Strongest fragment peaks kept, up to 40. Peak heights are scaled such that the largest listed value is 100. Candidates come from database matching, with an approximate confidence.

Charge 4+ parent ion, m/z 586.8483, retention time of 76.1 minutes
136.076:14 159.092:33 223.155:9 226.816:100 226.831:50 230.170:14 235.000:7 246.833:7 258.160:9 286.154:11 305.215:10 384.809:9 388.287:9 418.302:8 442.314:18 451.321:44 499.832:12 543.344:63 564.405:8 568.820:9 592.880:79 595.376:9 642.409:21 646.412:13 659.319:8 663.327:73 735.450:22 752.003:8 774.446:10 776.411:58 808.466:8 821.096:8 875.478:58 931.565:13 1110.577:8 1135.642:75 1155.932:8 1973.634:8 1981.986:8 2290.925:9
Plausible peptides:
1) (tmtpro)-ENDLVWVVSDK(tmtpro)K(tmtpro) | very strong, 99%
Elemental formula: C88[13C]21H177N19[15N]6O30
Matched intensity: 54%
Organism: Bdellovibrio bacteriovorus
Precursor neutral mass: 2343.364 Da
Order taken from the database: E1-D3
Fragment assignments:
451.321  y1
442.314  y2++
499.832  y3++
543.344  y4++
592.880  y5++
642.409  y6++
735.450  y7++
663.327  b3
776.411  b4
875.478  b5
258.160  int(VW-CO)
286.154  int(VW)
159.092  imm(W)
305.215  intact tag

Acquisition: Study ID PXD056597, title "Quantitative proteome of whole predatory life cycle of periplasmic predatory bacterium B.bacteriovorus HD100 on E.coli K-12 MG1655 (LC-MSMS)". Sample source (organism): Bdellovibrio bacteriovorus HD100. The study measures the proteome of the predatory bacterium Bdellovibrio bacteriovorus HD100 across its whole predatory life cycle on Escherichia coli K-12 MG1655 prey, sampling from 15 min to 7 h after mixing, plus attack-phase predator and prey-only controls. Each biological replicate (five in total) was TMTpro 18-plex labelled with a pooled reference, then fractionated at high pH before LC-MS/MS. The sample: strain: HD100 and K-12 MG1655; material: cell pellet; genotype: wild type; medium: Ca/HEPES buffer. Protein cleavage by trypsin. Source instrument: Orbitrap Fusion Lumos.